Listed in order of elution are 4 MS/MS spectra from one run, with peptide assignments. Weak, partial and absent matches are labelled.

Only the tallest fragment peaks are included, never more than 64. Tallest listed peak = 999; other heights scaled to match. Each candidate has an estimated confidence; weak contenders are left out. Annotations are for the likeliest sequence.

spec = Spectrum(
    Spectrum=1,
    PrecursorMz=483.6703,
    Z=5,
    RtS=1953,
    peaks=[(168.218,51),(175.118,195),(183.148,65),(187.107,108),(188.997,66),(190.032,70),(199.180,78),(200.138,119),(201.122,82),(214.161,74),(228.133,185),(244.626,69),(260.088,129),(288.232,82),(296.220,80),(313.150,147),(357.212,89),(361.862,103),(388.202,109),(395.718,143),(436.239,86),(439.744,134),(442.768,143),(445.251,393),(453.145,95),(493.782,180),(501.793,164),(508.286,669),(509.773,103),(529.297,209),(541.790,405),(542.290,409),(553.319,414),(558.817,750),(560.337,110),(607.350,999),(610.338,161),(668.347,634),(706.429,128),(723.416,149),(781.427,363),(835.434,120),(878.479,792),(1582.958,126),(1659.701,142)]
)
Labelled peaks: 175.118 -> y1 | 553.319 -> y4 | 668.347 -> y5 | 781.427 -> y6 | 878.479 -> y7 | 439.744 -> y7^2 | 228.133 -> b2 | 558.817 -> b11^2 | 607.350 -> b12^2 | 200.138 -> a2
Plausible peptides:
* NLVLHSARPGAPPPQPLDLQHR at M+1, 90%
Molecular formula: C107H173N35O29; Measured neutral mass: 2413.315 Da (M+1 peak)

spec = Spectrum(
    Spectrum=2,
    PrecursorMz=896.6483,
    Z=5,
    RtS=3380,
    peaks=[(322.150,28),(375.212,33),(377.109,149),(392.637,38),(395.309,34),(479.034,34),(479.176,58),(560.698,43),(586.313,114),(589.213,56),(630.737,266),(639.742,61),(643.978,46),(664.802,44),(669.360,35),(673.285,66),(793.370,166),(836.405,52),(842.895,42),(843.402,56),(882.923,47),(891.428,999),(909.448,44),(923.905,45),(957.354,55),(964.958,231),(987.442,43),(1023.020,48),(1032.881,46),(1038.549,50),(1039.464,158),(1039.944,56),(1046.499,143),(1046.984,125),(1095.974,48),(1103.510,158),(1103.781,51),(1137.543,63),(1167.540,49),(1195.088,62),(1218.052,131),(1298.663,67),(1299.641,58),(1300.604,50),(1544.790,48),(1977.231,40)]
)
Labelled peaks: 664.802 -> y10^2 | 793.370 -> y13^2 | 842.895 -> y14^2 | 891.428 -> y15^2 | 964.958 -> y16^2 | 1046.499 -> y17^2 | 1103.510 -> y18^2 | 1167.540 -> y19^2 | 1218.052 -> y20^2 | 377.109 -> b3 | 836.405 -> b15^2 | 1023.020 -> b18^2 | 882.923 -> y15-NH3^2 | 669.360 -> internal PTRLNS | 843.402 -> y14^2+i
Plausible peptides:
* SC[Carbamidomethyl]EVPTRLNSASLKQPYITQNYFPVGTVVEYEC[Carbamidomethyl]RPGYR, 90%
Molecular formula: C198H304N54O61S2; Measured neutral mass: 4478.205 Da

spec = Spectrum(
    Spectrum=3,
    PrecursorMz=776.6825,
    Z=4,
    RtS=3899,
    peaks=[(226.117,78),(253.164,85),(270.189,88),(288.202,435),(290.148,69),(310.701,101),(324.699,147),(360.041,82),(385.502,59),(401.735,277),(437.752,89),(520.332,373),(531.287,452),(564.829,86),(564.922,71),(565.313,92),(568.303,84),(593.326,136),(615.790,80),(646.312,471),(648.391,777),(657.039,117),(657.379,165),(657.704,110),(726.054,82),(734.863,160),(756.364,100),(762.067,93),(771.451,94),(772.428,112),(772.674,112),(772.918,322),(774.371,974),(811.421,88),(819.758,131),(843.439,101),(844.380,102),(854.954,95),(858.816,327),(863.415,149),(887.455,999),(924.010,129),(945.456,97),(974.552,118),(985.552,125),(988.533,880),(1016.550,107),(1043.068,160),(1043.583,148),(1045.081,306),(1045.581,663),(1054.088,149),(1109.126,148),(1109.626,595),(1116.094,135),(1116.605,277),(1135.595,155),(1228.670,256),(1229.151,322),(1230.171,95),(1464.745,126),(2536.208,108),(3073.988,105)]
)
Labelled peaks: 288.202 -> y2 | 531.287 -> y4 | 646.312 -> y5 | 774.371 -> y6 | 887.455 -> y7 | 657.039 -> y16^3 | 1116.094 -> y18^2 | 1228.670 -> y21^2 | 270.189 -> b2 | 520.332 -> b4 | 648.391 -> b5 | 324.699 -> b5^2 | 401.735 -> b7^2 | 1135.595 -> b10 | 568.303 -> b10^2 | 1464.745 -> b13 | 924.010 -> b16^2 | 988.533 -> b17^2 | 1045.081 -> b18^2 | 1109.126 -> b19^2 | 756.364 -> y6-H2O | 253.164 -> b2-NH3 | 772.428 -> parent-NH3^4 | 226.117 -> internal QP | 657.379 -> y16^3+i | 772.674 -> parent-NH3^4+i | 772.918 -> parent-NH3^4+2i | 1045.581 -> b18^2+i | 1116.605 -> y18^2+i
Plausible peptides:
* IRHIQPGAFDTLDRLLELKLQDNELR, 99%
Molecular formula: C137H227N41O41; Measured neutral mass: 3102.701 Da

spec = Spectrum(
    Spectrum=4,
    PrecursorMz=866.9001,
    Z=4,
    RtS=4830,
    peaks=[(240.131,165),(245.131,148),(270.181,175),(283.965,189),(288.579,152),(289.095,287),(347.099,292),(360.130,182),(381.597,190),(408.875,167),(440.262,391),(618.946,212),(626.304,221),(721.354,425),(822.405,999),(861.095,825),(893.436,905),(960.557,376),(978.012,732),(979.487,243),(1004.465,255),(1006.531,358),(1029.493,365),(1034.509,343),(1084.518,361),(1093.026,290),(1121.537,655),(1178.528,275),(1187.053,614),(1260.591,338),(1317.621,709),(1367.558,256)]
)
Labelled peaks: 721.354 -> y6 | 822.405 -> y7 | 893.436 -> y8 | 1006.531 -> y9 | 1121.537 -> y10 | 1187.053 -> y19^2 | 1260.591 -> y20^2 | 347.099 -> b3 | 1178.528 -> y19-NH3^2 | 270.181 -> internal GVL | 360.130 -> internal C[Carbamidomethyl]QA
Plausible peptides:
* GEC[Carbamidomethyl]QAEGVLFFQGDREWFWDLATGTMKER at M+1, 80%
* GEC[Carbamidomethyl]Q[Deamidated]AEGVLFFQGDREWFWDLATGTMKER, 5%
Measured neutral mass: 3463.571 Da (M+1 peak)

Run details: Material from Homo sapiens was analysed. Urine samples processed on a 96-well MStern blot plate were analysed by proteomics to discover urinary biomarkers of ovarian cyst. Sample details: material: urine; method: MStern blot, Q Exactive, 75 min gradient, DDA. Digestion protease: trypsin. The fragments were produced by HCD.